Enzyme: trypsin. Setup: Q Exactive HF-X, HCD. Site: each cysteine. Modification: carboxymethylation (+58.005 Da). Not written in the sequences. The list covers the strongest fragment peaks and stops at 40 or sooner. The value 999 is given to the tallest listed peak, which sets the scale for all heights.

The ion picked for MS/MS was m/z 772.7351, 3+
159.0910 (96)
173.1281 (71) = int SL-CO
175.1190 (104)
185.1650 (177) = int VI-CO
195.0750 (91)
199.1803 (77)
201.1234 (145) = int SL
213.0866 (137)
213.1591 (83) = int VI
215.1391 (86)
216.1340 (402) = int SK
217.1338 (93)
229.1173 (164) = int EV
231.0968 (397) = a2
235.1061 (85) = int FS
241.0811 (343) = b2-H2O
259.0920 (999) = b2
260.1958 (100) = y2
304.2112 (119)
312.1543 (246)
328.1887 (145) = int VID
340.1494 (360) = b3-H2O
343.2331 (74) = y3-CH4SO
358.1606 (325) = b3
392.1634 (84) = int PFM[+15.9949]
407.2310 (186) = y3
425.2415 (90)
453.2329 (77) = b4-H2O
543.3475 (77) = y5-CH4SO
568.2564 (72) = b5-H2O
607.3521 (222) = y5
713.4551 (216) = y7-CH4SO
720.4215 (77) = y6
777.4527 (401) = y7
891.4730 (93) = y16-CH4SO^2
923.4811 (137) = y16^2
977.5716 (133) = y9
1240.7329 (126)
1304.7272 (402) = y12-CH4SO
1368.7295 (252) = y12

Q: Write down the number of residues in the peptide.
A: The peptide has 20 residues.

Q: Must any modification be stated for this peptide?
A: Yes - oxidation on M11 and oxidation on M18.

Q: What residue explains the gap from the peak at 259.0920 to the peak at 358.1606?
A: Gap: 99.0686 | Match: valine (V) | Residue mass: 99.0684

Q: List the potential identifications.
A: EEVIDFSKPFM[+15.9949]SLGISIM[+15.9949]IK
Confidence in the match: high

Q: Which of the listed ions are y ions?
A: y2, y3, y5, y6, y7, y9, y12 and y16.

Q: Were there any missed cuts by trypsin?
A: No.